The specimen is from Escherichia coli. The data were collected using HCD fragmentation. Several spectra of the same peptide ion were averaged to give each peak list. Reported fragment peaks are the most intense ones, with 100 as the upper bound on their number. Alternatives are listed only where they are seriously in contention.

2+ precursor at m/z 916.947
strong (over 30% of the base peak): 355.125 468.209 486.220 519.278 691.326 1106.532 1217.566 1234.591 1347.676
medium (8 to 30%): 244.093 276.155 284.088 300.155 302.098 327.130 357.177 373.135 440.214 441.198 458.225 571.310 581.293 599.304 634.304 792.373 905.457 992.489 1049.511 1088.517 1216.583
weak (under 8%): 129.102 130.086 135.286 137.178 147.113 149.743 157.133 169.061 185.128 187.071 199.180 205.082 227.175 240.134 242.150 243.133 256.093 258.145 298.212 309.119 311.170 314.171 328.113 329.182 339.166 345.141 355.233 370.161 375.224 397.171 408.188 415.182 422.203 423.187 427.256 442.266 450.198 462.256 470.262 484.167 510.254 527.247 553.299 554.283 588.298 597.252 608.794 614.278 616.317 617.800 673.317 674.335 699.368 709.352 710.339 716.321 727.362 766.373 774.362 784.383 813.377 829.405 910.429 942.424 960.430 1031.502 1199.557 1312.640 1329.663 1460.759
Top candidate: EGDALLQGGSLTGN[Deamidated]GSVEK (99%)
PTMs: deamidation on N14 | Chemical formula: C75H125N21O32 | Theoretical neutral mass: 1831.8800 Da | Matched intensity: 83% | Bonds covered: 17 of 18 | Species: Escherichia coli | Stretches of unproven order: E1-G2
Ion assignments:
  1106.532 y12
  1217.566 y13-NH3
  1347.676 y14
  355.125 b4-H2O
  519.278 y5
  486.220 b5
  1234.591 y13
  468.209 b5-H2O
  691.326 y7
  373.135 b4
  792.373 y8
  458.225 a5
  1049.511 y11
  302.098 b3
  284.088 b3-H2O
  599.304 b6
  634.304 y6
  905.457 y9
  992.489 y10
  581.293 b6-H2O
  1216.583 y13-H2O
  357.177 int GDAL
  571.310 a6
  1088.517 y12-H2O
  276.155 y2
  300.155 int DAL
  244.093 int GDA
  1460.759 y15
  345.141 a4
  185.128 int AL
  727.362 b7
  242.150 int LQ
  258.145 y2-H2O
  147.113 y1
  462.256 y4
  375.224 y3
  298.212 int ALL
  187.071 b2
  1329.663 y14-H2O
  129.102 y1-H2O
  227.175 int LL
  199.180 int LL-CO
  130.086 y1-NH3
  709.352 b7-H2O
  157.133 int AL-CO
  608.794 y13-H2O^2+
  674.335 y14^2+
  774.362 y8-H2O
  169.061 b2-H2O
  784.383 b8
  699.368 a7
  355.233 int LLQ
  710.339 b7-NH3
  673.317 y7-H2O
  910.429 b10-H2O
  1031.502 y11-H2O
  617.800 y13^2+